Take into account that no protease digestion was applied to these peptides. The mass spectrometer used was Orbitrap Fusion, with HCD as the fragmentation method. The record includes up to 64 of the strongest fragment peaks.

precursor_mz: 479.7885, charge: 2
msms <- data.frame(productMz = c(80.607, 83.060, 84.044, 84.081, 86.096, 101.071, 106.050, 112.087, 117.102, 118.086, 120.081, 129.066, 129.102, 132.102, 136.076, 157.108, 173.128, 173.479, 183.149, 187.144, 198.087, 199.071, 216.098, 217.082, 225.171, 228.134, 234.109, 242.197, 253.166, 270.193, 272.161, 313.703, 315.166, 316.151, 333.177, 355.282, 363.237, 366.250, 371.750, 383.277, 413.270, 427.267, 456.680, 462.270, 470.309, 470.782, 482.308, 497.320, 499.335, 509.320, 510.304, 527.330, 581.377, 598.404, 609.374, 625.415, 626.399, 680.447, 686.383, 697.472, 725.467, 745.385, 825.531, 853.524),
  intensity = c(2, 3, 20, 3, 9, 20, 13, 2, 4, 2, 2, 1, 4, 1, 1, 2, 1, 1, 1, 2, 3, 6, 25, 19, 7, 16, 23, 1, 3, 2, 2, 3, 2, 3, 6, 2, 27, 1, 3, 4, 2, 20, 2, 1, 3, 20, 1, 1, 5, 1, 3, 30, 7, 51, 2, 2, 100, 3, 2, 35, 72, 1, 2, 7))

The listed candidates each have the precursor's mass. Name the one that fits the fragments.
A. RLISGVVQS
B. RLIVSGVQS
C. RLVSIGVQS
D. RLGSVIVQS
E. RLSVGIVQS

Select A (RLISGVVQS). In terms of matched b and y ions, the counts are 13 for A, 11 for B, 10 for C, 10 for D and 10 for E.

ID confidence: 0.99
Fragment annotation:
84.044 Q-NH3 immonium
86.096 L/I immonium
101.071 Q immonium
106.050 y1
112.087 R-NH3 immonium
216.098 y2-H2O
217.082 y2-NH3
228.134 internal VQ
234.109 y2
242.197 a2
253.166 b2-NH3
270.193 b2
313.703 b6++
315.166 y3-H2O
316.151 y3-NH3
333.177 y3
355.282 a3
363.237 b7++
366.250 b3-NH3
383.277 b3
427.267 b8++
470.309 b4
470.782 p-H2O++
499.335 a5
509.320 b5-H2O
510.304 b5-NH3
527.330 b5
598.404 a6
609.374 b6-NH3
626.399 b6
697.472 a7
725.467 b7
825.531 a8
853.524 b8